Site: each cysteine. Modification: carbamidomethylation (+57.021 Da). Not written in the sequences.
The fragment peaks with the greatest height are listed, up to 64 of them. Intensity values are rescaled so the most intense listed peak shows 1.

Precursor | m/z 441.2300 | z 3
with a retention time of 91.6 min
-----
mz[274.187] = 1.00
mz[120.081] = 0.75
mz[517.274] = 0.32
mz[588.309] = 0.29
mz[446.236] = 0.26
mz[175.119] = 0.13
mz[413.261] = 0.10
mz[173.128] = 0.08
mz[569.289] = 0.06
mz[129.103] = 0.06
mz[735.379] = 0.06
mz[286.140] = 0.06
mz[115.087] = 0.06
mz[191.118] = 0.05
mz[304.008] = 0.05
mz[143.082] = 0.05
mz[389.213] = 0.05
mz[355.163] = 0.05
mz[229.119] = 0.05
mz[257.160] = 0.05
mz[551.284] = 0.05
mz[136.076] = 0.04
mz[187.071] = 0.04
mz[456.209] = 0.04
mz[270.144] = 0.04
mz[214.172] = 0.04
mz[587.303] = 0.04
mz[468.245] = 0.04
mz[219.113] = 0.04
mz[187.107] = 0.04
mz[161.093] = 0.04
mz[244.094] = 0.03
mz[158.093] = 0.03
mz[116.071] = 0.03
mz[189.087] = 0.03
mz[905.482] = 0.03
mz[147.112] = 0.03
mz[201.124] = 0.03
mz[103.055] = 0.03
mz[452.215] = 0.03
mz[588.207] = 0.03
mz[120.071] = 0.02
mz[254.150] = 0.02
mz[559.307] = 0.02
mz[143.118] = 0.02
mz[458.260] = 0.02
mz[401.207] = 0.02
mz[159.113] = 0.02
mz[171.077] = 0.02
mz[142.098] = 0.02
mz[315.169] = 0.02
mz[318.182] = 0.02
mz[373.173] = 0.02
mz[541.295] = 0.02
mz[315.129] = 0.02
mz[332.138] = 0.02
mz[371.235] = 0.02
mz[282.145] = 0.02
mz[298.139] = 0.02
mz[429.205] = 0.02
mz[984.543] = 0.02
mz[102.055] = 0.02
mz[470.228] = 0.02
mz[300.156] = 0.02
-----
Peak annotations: 175.119 = y1, 274.187 = y2, 389.213 = y3, 446.236 = y4, 517.274 = y5, 588.309 = y6, 735.379 = y7, 905.482 = y9, 189.087 = b2, 587.303 = b6, 158.093 = y1-NH3, 257.160 = y2-NH3, 429.205 = y4-NH3, 171.077 = b2-H2O, 270.144 = b3-H2O, 456.209 = b5-H2O, 569.289 = b6-H2O, 161.093 = a2, 559.307 = a6, 115.087 = int. AA-CO, 143.082 = int. AA, 159.113 = int. SV-CO, 187.071 = int. EG, 187.107 = int. SV, 191.118 = int. FA-CO, 201.124 = int. VE-CO, 219.113 = int. FA, 229.119 = int. VE, 244.094 = int. AGD, 282.145 = int. EGL-H2O, 286.140 = int. VEG, 300.156 = int. EGL, 315.129 = int. AAGD, 318.182 = int. GLF, 373.173 = int. SVEG, 102.055 = imm. E, 120.081 = imm. F
Best match: TSVEGLFAAGDVR
Posterior probability: 99%
Close rivals: nothing close
Mods: none
Calculated mass: 1320.6674 Da
Precursor error: +0.6 ppm
Intensity explained: 81%
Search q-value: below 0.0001
Species: Helicobacter cinaedi
Measured neutral mass: 1320.668 Da
Stretches of unproven order: T1-S2, V3-E4, G5-L6

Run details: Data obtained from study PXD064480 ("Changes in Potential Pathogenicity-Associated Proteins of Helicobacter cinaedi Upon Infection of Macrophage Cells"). This sample is of Helicobacter cinaedi CCUG 18818 = ATCC BAA-847 origin. Proteome of Helicobacter cinaedi strain BAA-847 was profiled under standard culture conditions and after 24 h infection of M1-type macrophages derived from donor blood, to find proteins linked to pathogenicity and foam cell formation. Sample conditions: strain: ATCC BAA-847. Digest: trypsin. Mass spectrometer used: Q Exactive HF.